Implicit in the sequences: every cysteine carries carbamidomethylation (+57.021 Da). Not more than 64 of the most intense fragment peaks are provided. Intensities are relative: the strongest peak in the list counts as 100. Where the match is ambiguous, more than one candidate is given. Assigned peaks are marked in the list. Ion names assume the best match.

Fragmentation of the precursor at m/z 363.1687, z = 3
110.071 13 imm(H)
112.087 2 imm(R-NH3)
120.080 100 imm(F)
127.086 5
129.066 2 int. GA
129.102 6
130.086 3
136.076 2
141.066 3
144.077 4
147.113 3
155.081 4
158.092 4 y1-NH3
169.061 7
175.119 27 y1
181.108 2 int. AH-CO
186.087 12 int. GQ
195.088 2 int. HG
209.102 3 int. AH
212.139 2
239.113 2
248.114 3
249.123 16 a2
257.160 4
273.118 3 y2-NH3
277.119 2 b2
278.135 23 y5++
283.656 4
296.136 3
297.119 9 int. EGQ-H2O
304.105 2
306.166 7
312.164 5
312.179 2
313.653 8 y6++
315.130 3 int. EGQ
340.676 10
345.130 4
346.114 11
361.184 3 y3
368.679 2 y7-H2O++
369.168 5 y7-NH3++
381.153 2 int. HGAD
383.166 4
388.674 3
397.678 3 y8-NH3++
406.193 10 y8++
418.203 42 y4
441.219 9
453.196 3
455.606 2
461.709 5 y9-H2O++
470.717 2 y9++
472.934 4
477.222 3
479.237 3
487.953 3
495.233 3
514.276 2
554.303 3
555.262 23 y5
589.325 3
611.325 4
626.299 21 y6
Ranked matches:
  FEGQAHGADR | near certain
Elemental formula: C45H66N16O16 | Calculated mass: 1086.4843 Da | Cleavages seen: 7 of 9 | Precursor neutral mass: 1086.484 Da | Residues the ladder does not order: G3-Q4, A8-D9

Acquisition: Species of origin: Homo sapiens. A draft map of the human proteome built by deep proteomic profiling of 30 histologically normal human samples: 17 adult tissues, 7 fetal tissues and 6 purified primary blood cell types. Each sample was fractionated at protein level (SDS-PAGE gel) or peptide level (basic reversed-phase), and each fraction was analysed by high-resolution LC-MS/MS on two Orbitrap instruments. The sample: clinical group: histologically normal; time: adult; material: platelets; extract: SDS-PAGE gel protein fractionation; method: gel fractionation, LTQ Orbitrap Elite; fraction: 13. Note that fragmentation was by HCD.